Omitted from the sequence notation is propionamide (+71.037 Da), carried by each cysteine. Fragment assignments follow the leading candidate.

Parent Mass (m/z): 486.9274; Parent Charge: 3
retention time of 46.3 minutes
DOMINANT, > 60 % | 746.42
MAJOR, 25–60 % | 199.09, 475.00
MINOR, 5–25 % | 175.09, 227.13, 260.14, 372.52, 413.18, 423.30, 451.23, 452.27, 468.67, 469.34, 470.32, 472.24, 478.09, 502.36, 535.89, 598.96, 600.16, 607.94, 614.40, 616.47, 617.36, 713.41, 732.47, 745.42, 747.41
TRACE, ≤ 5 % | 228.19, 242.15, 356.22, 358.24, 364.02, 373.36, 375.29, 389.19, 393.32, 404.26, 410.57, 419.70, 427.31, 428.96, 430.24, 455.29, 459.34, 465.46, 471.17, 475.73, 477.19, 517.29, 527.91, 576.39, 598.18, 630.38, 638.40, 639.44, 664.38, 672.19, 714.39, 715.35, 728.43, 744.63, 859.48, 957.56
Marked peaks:
ion	m/z
y2	260.14
y3	389.19
y4	502.36
y5	616.47
y7 2+	423.30
b2	227.13
b3	356.22
b5	614.40
y10-H2O 2+	607.94
b7-H2O 2+	413.18
a2	199.09
y5 isotope	617.36
Interpretation: LLEEETQNLEIK
How sure: firm
Mods: none
Molecular formula: C63H107N15O24
Calculated mass: 1457.7613 Da
Share of listed intensity explained: 27%
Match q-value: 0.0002
Measured neutral mass: 1457.760 Da

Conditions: Differential ultracentrifugation (10 000 S and 100 S), protein extraction, SDS-PAGE with 10 slices per lane, in-gel trypsin digestion, C18 ZipTip cleanup, Easy-nLC II nano-HPLC with LTQ Orbitrap Velos MS/MS. The proteins had been digested by trypsin. Data were collected with CID fragmentation on LTQ Orbitrap Velos. Expect fragment mass errors of up to 0.5 m/z.